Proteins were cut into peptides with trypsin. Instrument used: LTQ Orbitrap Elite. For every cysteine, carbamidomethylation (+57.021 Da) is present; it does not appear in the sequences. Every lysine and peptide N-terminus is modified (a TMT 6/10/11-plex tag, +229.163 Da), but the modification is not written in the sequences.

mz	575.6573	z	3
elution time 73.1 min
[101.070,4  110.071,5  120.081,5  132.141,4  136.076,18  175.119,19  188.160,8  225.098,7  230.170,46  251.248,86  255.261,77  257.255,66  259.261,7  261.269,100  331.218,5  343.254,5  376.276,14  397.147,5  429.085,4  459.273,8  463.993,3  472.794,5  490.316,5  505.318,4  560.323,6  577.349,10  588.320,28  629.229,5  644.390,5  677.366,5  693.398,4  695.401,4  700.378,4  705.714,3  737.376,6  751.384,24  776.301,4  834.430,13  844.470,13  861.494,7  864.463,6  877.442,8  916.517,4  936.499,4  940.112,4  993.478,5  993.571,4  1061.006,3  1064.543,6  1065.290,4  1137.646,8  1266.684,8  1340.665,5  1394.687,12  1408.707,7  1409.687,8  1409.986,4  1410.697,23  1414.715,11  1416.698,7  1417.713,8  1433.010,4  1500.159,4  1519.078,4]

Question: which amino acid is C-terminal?
Arginine, symbol R.

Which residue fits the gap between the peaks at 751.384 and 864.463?
The observed gap, 113.079, agrees with the residue mass of leucine or isoleucine (L/I), 113.084.

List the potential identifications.
TQEYLAEKER
Reliability: 99%

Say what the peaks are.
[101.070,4[Imm-Q]  110.071,5[?]  120.081,5[?]  132.141,4[?]  136.076,18[Imm-Y]  175.119,19[y1+]  188.160,8[?]  225.098,7[?]  230.170,46[tag ion]  251.248,86[?]  255.261,77[?]  257.255,66[?]  259.261,7[?]  261.269,100[?]  331.218,5[b1+]  343.254,5[?]  376.276,14[?]  397.147,5[?]  429.085,4[?]  459.273,8[b2+]  463.993,3[?]  472.794,5[?]  490.316,5[?]  505.318,4[?]  560.323,6[a3+]  577.349,10[?]  588.320,28[b3+]  629.229,5[?]  644.390,5[y3-NH3+]  677.366,5[?]  693.398,4[?]  695.401,4[?]  700.378,4[?]  705.714,3[?]  737.376,6[?]  751.384,24[b4+]  776.301,4[?]  834.430,13[?]  844.470,13[y5-NH3+]  861.494,7[y5+]  864.463,6[b5+]  877.442,8[?]  916.517,4[?]  936.499,4[?]  940.112,4[?]  993.478,5[?]  993.571,4[?]  1061.006,3[?]  1064.543,6[b7+]  1065.290,4[?]  1137.646,8[y7+]  1266.684,8[y8+]  1340.665,5[?]  1394.687,12[?]  1408.707,7[?]  1409.687,8[?]  1409.986,4[?]  1410.697,23[?]  1414.715,11[?]  1416.698,7[?]  1417.713,8[?]  1433.010,4[?]  1500.159,4[?]  1519.078,4[?]]